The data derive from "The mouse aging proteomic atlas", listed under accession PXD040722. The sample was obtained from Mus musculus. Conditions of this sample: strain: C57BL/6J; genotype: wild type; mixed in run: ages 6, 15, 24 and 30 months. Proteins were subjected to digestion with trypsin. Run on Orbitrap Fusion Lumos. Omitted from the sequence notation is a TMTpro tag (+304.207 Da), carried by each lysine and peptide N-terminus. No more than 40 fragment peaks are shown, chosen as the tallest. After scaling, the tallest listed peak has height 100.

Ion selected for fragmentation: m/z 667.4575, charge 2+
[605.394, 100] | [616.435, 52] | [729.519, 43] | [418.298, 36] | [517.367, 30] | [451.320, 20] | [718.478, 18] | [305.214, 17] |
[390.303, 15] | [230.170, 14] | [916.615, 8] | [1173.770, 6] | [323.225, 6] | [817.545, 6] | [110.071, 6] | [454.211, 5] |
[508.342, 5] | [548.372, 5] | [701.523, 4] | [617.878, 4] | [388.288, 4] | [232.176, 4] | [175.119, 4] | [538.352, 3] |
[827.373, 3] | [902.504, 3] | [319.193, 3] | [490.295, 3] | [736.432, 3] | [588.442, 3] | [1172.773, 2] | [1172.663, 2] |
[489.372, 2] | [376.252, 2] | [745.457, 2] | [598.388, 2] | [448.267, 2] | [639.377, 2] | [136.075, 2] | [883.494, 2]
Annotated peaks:
605.394: y3+
616.435: b3+
729.519: b4+
418.298: b1+
517.367: b2+
451.320: y1+
718.478: y4+
305.214: whole tag
390.303: a1+
916.615: y6+
817.545: y5+
508.342: y2+
701.523: a4+
588.442: a3+
489.372: a2+
Peptide: IVVIPGK [high, 99%]
PTMs: only the fixed ones; Molecular formula: C51[13C]14H114N10[15N]4O14; Theoretical neutral mass: 1332.8990 Da; Bonds covered: 6 of 6; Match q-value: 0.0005; Species: Mus musculus; Order not fixed by the main ion series: none